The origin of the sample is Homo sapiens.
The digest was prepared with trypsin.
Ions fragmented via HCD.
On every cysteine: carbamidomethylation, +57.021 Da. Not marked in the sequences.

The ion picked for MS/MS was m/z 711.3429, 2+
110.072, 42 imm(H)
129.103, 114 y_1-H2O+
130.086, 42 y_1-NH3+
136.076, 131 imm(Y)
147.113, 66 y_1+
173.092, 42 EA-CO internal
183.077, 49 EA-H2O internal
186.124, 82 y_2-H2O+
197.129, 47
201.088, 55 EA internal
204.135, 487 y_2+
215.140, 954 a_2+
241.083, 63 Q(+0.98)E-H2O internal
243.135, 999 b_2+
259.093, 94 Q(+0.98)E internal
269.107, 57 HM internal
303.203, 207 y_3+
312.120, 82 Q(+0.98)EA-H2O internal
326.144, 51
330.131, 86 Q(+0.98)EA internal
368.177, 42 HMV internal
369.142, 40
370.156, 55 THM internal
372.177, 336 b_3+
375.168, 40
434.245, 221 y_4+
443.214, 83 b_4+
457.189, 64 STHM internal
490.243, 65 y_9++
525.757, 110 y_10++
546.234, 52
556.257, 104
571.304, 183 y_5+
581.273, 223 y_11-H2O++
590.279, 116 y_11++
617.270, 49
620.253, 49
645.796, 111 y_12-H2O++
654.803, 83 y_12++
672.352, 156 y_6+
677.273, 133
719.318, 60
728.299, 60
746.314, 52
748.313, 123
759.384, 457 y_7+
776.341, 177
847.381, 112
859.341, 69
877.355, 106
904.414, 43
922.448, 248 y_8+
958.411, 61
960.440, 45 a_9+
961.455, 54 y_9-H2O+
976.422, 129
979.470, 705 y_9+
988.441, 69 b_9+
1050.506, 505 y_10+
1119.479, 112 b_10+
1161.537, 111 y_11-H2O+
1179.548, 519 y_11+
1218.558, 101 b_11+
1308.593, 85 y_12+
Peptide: LQ(+0.98)EAGYSTHMVGK (99%)
Modified residues: deamidation on Q2
Elemental formula: C61H96N16O21S
Precursor mass error: +3.9 ppm
Matched intensity: 85%
Cleavages seen: 12 of 12
Source protein: Arylsulfatase I (ARSI, Q5FYB1)
Observed mass: 1420.671 Da
Order not shown by the fragments: none